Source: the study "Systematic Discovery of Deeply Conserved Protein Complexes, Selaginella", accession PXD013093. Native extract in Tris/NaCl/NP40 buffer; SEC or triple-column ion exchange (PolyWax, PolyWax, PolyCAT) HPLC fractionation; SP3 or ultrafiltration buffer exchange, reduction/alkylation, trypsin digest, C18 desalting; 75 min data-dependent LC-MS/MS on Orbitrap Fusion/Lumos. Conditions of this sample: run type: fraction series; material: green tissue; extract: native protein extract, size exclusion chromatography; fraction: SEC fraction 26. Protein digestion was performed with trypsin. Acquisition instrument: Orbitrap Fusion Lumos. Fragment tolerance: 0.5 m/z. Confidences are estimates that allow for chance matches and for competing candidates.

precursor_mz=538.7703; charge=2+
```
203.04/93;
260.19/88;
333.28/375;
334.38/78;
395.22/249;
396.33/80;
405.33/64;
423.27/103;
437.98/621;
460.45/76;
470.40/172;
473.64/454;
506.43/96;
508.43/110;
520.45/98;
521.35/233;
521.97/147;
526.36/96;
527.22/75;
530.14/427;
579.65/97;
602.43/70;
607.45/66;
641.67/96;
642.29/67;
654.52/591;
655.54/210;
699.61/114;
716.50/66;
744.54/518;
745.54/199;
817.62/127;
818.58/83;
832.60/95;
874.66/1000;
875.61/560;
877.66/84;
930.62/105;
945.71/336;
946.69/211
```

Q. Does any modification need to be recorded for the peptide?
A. Modifications to report: none.

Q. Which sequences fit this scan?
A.
  MAGYLAHWK	near certain, 99%

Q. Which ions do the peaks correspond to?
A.
260.19,b3
333.28,y2
405.33,b4-H2O
423.27,b4
437.98,y7^2
470.40,y3
473.64,y8^2
508.43,a5
530.14,p-H2O^2
607.45,b6
654.52,y5
655.54,y5+i
716.50,a7
744.54,b7
745.54,b7+i
817.62,y6
818.58,y6+i
874.66,y7
875.61,y7+i
930.62,b8
945.71,y8
946.69,y8+i

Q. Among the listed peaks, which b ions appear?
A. b3, b4, b6, b7 and b8.